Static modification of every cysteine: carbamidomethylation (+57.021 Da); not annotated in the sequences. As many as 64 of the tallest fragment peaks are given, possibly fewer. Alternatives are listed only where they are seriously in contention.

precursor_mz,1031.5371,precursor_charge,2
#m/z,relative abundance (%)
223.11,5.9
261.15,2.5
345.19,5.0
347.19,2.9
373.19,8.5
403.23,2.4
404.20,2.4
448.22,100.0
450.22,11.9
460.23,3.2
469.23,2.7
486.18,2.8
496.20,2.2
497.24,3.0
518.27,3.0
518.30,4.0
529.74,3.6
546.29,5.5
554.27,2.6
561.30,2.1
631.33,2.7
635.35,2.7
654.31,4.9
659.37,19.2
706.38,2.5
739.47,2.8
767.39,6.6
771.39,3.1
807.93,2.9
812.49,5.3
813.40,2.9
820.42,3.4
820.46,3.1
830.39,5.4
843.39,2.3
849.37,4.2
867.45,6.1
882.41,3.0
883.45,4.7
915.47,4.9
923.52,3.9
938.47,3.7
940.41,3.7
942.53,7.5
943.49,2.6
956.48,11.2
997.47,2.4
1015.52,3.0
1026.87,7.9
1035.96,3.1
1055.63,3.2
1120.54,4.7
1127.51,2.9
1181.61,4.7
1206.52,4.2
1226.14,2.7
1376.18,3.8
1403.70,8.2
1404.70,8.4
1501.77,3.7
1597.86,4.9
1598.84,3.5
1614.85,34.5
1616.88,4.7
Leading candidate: VLDALFPSVLGGTCAIPGAFG
Match confidence: 90%
Mods: only the fixed ones
Chemical formula: C95H148N22O27S
Calculated mass: 2061.0605 Da
Error: -0.4 ppm
Matched intensity: 50%
Bonds covered: 6 of 20
Precursor neutral mass: 2061.060 Da
Termini: one end was not made by the enzyme
Marked peaks: y2 223.11; PGAF internal 373.19; y5 448.22; y6 561.30; b6 659.37; b9 942.53; b10 1055.63; y12 1120.54; y15 1403.70; y15 iso1 1404.70; b15 1501.77; b16 1614.85

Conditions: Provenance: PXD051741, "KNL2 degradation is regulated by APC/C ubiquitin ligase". Biological source: Arabidopsis thaliana. Conditions of this sample: extract: IgG bead affinity purification, in-gel tryptic digest. Proteins were cut into peptides with trypsin. Data acquired on maXis.